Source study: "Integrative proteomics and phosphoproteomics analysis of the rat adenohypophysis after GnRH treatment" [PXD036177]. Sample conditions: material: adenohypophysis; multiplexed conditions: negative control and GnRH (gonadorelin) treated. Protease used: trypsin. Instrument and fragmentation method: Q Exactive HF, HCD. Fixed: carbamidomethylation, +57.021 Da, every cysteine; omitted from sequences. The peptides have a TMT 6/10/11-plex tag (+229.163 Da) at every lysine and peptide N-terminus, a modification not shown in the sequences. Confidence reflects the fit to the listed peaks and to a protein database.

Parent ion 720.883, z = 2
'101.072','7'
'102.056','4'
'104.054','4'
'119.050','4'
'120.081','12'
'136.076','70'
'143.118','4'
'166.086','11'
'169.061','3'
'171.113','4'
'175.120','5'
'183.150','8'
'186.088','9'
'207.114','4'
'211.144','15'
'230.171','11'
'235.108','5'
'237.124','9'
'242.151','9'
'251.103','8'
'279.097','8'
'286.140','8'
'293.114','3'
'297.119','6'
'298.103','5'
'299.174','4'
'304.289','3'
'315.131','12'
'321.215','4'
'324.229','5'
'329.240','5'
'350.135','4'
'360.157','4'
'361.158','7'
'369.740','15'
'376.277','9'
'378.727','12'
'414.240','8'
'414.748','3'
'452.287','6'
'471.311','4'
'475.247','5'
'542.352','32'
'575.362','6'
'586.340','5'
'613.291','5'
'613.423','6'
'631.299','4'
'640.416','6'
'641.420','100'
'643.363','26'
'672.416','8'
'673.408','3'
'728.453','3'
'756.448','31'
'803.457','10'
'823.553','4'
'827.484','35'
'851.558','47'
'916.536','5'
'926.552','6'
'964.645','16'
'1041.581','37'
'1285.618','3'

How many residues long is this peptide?
12 residues long.

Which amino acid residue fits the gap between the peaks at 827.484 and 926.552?
A residue mass of 99.068, that of valine (V), matches the observed gap of 99.068.

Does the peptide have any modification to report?
No modifications to list.

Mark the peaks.
- 136.076: immonium Y
- 1041.581: b9+
- 827.484: b7+
- 756.448: b6+
- 643.363: b5+
- 120.081: immonium F
- 315.131: int(AGEG)
- 230.171: cleaved tag
- 166.086: y1+
- 242.151: int(GLA)
- 237.124: y2+
- 286.140: int(AVD)
- 926.552: b8+
- 586.340: b4+
- 329.240: b1+
- 350.135: int(DYA)
- 102.056: immonium E
- 728.453: a6+

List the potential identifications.
VAGEGLAVDYAF, probability 0.99

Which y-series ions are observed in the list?
y1 and y2.

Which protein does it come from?
AP-3 complex subunit beta (Ap3b2, A0ABK0LE23), residues 909 to 920.

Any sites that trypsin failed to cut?
Missed cleavages: none.

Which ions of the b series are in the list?
b1, b4, b5, b6, b7, b8 and b9.